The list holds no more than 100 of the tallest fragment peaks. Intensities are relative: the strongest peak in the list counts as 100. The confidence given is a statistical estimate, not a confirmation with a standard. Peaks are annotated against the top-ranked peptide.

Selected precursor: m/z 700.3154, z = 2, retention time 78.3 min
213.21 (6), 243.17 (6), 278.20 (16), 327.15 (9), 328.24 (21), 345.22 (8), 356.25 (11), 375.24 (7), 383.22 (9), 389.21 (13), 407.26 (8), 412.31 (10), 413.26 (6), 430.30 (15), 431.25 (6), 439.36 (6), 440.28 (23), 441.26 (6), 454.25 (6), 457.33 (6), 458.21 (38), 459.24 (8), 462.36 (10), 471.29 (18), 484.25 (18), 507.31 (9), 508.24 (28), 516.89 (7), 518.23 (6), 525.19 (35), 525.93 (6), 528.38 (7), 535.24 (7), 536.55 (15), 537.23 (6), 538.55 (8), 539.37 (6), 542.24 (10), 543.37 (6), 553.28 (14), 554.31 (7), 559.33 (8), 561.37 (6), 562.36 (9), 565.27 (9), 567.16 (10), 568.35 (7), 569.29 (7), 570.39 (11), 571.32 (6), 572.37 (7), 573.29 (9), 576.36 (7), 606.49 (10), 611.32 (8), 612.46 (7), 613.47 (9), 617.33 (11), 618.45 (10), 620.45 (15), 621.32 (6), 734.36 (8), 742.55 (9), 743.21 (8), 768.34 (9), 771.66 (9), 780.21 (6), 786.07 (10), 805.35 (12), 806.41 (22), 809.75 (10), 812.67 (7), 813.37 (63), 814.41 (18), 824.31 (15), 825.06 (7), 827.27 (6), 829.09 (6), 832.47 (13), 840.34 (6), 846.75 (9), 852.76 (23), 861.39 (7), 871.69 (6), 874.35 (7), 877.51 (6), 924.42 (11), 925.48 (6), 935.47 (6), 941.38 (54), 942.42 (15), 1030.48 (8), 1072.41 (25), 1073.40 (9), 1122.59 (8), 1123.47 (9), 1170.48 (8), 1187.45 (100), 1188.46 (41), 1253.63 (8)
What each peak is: y2 (278.20); y3 (407.26); y4 (508.24); y7 (813.37); y8 (941.38); y8++ (471.29); y9 (1072.41); y10 (1187.45); b2 (213.21); b3 (328.24); b4 (459.24); b6 (734.36); b7 (805.35); b10 (1122.59); b11 (1253.63); y3-H2O (389.21); y8-NH3 (924.42); y10-NH3 (1170.48); b5-H2O (569.29); b8-H2O (874.35); a5 (559.33); y7 isotope (814.41); y8-NH3 isotope (925.48); y8 isotope (942.42); y9 isotope (1073.40); y10 isotope (1188.46)
Assignment: VLDMQM(ox)ASTEMK 99%
Modifications: oxidation on M6; Share of listed intensity explained: 42%; Backbone bonds with an ion: 10 of 11; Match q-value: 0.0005; Source protein: Adventurous gliding motility protein U (B9G79_11430, A0A1Z3N9J3); Residues: 1099-1110; Organism: Bdellovibrio bacteriovorus

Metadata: The enzyme used for digestion was trypsin. Fragmentation | CID. Low-resolution MS/MS; allow 0.5 m/z on fragment masses.